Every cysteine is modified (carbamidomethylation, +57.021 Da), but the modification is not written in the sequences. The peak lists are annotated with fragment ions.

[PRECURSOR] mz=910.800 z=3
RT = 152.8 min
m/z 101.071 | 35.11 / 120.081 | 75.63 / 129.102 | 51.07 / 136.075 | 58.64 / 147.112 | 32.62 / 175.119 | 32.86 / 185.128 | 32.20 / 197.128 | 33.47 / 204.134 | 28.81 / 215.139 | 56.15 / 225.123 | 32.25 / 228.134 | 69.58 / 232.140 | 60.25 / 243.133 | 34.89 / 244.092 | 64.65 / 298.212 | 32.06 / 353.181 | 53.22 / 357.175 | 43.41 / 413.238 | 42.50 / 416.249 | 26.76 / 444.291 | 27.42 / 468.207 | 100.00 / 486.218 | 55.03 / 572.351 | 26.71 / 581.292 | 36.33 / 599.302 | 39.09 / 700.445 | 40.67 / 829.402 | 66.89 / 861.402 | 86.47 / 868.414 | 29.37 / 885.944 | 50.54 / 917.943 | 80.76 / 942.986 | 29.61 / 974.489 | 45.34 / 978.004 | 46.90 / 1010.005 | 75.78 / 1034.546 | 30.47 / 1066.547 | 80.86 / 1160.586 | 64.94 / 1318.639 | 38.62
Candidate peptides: no reliable match
Observed mass: 2729.378 Da

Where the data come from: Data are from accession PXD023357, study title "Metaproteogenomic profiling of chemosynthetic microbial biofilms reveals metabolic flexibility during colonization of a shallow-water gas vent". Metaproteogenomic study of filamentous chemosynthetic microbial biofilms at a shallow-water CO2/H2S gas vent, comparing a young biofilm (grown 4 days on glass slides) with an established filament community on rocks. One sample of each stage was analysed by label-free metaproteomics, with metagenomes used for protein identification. Recorded for this sample: organism: microbial mat metagenome (Epsilon- and Gammaproteobacteria); material: filamentous microbial biofilm; setting: shallow-water marine gas vent, about 3 m depth; extract: total protein, Laemmli buffer and urea, in-gel trypsin digest; method: label-free nanoLC-MS/MS, C18, Q Exactive HF, data-dependent acquisition. Digestion of the proteins employed trypsin.